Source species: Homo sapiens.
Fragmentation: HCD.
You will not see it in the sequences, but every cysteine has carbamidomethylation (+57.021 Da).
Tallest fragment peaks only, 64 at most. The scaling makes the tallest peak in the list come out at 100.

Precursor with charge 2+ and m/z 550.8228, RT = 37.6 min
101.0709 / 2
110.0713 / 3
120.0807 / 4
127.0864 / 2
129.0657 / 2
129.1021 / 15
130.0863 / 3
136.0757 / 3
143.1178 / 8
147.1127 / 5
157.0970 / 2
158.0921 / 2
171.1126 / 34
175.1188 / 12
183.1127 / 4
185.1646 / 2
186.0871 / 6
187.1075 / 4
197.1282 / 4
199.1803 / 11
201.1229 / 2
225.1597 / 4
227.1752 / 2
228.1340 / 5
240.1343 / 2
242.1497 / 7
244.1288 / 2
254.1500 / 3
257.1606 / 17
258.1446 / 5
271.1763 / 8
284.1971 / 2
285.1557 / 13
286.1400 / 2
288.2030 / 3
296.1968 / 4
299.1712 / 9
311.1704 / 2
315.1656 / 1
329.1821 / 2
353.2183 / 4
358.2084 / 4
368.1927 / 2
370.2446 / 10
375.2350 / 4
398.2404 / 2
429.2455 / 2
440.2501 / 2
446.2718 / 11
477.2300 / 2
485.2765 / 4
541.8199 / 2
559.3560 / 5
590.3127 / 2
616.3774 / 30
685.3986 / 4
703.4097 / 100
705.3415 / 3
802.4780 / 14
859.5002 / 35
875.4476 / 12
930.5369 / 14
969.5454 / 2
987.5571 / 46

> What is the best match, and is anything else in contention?
IGAGVSGLASIR (confidence 0.99)

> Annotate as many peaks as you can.
internal GA-CO 101.0709, internal GA 129.0657, internal GV-CO 129.1021, a2+ 143.1178, internal GV 157.0970, y1-NH3+ 158.0921, b2+ 171.1126, y1+ 175.1188, internal SI-H2O 183.1127, internal GAG 186.0871, internal VS 187.1075, internal SI 201.1229, internal AGV 228.1340, internal SGL-H2O 240.1343, b3+ 242.1497, internal GVS 244.1288, internal SGL 258.1446, y2-NH3+ 271.1763, internal GAGV 285.1557, y2+ 288.2030, b4+ 299.1712, internal AGVS 315.1656, internal SGLA 329.1821, y3-NH3+ 358.2084, a5+ 370.2446, y3+ 375.2350, b5+ 398.2404, y4-NH3+ 429.2455, y4+ 446.2718, b6+ 485.2765, p-H2O++ 541.8199, y5+ 559.3560, y6+ 616.3774, y7-H2O+ 685.3986, y7+ 703.4097, y8+ 802.4780, y9+ 859.5002, y10+ 930.5369, y11-H2O+ 969.5454, y11+ 987.5571